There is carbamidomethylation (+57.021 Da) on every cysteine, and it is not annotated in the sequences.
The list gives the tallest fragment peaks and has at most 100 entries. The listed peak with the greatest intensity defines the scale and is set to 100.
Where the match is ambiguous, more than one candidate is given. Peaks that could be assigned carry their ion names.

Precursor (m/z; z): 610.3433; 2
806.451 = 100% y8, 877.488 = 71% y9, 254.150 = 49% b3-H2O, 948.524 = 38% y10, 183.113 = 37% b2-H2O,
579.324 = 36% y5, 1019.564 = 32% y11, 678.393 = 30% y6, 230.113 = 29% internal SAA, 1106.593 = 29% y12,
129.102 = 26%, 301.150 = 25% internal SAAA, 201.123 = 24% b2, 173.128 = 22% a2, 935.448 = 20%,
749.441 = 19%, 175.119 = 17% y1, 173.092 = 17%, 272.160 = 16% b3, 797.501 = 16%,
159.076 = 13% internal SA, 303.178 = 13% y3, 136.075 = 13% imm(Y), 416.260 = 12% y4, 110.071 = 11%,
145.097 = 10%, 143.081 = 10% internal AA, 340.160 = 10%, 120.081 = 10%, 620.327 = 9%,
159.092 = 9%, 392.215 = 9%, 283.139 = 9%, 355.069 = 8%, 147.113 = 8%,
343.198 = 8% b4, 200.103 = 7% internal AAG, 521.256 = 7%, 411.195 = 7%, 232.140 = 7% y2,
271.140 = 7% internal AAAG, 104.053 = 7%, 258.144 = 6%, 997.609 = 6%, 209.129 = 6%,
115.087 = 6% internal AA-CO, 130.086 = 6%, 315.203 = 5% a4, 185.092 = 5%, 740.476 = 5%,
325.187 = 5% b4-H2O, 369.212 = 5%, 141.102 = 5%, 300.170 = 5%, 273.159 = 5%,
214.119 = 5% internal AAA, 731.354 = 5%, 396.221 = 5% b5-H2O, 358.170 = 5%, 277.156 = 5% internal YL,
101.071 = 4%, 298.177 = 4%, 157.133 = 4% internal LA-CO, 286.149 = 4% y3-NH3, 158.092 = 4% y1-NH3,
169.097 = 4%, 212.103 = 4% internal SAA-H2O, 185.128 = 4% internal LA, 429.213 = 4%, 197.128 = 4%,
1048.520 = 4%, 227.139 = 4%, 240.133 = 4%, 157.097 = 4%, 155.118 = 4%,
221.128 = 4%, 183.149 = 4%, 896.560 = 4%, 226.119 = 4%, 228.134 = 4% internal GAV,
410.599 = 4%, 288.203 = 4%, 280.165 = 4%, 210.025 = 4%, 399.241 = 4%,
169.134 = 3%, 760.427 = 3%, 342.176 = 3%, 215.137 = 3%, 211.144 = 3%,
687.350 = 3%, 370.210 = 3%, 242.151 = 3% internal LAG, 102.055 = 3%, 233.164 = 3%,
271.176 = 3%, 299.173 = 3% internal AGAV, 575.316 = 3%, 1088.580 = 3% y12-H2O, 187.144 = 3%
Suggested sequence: ISAAAGAVYLAGR, confident, 99%
PTMs: none; Elemental formula: C54H90N16O16; Theoretical neutral mass: 1218.6721 Da; Share of listed intensity explained: 65%; Cleavages seen: 11 of 12; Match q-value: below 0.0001; From protein: Glutathione S-transferase 3, mitochondrial (DPMN_100136, A0A9D4LF80); Protein positions: 89-101; Measured neutral mass: 1218.672 Da

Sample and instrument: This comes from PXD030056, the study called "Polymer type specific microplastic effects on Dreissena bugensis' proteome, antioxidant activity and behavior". This sample is of Dreissena rostriformis bugensis origin. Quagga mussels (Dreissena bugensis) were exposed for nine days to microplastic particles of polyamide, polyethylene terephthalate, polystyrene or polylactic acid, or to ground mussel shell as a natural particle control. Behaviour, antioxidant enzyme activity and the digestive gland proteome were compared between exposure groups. Recorded for this sample: material: digestive gland. Digestion protease: trypsin. Acquisition was done on Q Exactive HF-X.